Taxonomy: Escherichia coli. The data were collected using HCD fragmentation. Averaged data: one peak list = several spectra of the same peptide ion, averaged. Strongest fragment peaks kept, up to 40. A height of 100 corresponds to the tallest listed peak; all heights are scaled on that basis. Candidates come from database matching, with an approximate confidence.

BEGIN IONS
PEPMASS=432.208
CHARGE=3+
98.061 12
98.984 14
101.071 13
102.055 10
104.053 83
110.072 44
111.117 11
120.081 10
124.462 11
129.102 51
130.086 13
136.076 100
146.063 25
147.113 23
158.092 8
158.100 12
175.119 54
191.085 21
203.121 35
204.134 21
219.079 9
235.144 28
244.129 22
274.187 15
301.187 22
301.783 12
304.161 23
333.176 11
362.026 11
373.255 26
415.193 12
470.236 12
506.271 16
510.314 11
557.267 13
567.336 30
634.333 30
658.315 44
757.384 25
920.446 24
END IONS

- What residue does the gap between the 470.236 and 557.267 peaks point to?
  Measured gap 87.031 versus residue mass 87.032: a match to serine (S).

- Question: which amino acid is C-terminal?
  That is lysine (K).

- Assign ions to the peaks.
  y1 +K (147.113) | y2 +G (204.134) | y3 +E (333.176) | y4 +H (470.236) | y5 +S (557.267) | y6 +T (658.315) | y7 +V (757.384) | y8 +Y (920.446) | b2 +MS (219.079) | y1-H2O (129.102) | y1-NH3 (130.086) | a2 (191.085) | internal SGV (244.129) | imm. E (102.055) | imm. M (104.053) | imm. H (110.072) | imm. Y (136.076)

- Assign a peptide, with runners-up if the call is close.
  MSGVYVTSHEGK (99%)